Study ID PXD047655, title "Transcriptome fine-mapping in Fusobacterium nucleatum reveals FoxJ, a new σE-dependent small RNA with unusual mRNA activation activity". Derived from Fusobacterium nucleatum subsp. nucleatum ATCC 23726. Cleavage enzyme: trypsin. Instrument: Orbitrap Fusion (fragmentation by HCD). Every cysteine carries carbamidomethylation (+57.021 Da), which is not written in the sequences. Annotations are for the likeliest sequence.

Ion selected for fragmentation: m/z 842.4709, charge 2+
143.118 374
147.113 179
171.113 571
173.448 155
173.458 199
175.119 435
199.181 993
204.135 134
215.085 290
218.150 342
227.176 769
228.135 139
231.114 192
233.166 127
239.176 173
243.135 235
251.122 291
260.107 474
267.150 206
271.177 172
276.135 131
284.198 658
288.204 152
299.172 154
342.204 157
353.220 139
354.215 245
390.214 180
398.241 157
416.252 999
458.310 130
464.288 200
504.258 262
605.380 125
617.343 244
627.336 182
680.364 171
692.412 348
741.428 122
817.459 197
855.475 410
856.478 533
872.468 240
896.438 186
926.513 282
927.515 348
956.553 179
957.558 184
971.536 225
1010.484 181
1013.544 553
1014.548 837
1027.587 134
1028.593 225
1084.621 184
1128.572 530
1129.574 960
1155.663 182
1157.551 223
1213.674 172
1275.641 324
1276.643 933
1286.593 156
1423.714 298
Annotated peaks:
  147.113 y1 +K
  218.150 y2 +A
  416.252 y4 +PT
  1155.663 y11
  299.172 b4
  398.241 y4-H2O
  271.177 a4
ID: AGLGMVDGILDLIPTAK
Est. probability: 0.90
Precursor mass error: -0.3 ppm; Backbone bonds with an ion: 5 of 16; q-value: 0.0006; Organism: Fusobacterium nucleatum; Neutral mass: 1682.927 Da; Residues whose order the peaks leave open: A1-G4, M5-V6, D7-I13, P14-T15
Probably mixed in: GAMFFDSAYSFGIIR/2 at m/z 841.41, with y1 175.119, b3 260.107, y2 288.204, y4 458.310, y5 605.380, y6 692.412, y7 855.475, y8 926.513, y9 1013.544, y10 1128.572, y11 1275.641